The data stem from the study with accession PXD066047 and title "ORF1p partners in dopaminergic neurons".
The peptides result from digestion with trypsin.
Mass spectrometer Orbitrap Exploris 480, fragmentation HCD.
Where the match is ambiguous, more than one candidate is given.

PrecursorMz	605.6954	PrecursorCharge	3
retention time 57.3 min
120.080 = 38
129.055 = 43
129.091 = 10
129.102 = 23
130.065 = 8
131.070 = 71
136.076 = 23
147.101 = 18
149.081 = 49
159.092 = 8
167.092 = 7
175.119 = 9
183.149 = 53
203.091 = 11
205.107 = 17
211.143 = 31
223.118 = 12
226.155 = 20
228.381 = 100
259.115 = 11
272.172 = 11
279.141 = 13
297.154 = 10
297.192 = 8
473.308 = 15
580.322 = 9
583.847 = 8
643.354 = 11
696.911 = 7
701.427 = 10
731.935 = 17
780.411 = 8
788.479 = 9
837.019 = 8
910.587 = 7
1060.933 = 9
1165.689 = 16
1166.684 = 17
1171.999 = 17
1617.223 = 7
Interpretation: AAPLAPKPGTPLQ[+0.9840]VGVGLK
Confidence: 85%
Not ruled out: none
Error: -1.2 ppm | Intensity explained: 14% | Backbone bonds with an ion: 6 of 18 | Order not fixed by the main ion series: A5-K7, P8-L12, Q13-V14, G15-K19
Fragment matches:
120.080 = 38 = ?
129.055 = 43 = ?
129.091 = 10 = ?
129.102 = 23 = y1-H2O
130.065 = 8 = ?
131.070 = 71 = ?
136.076 = 23 = ?
147.101 = 18 = ?
149.081 = 49 = ?
159.092 = 8 = ?
167.092 = 7 = ?
175.119 = 9 = ?
183.149 = 53 = ?
203.091 = 11 = ?
205.107 = 17 = ?
211.143 = 31 = ?
223.118 = 12 = ?
226.155 = 20 = ?
228.381 = 100 = ?
259.115 = 11 = ?
272.172 = 11 = ?
279.141 = 13 = ?
297.154 = 10 = ?
297.192 = 8 = ?
473.308 = 15 = y5
580.322 = 9 = ?
583.847 = 8 = y12²⁺
643.354 = 11 = ?
696.911 = 7 = ?
701.427 = 10 = y7
731.935 = 17 = y15²⁺
780.411 = 8 = ?
788.479 = 9 = y16²⁺
837.019 = 8 = y17²⁺
910.587 = 7 = ?
1060.933 = 9 = ?
1165.689 = 16 = ?
1166.684 = 17 = y12
1171.999 = 17 = ?
1617.223 = 7 = ?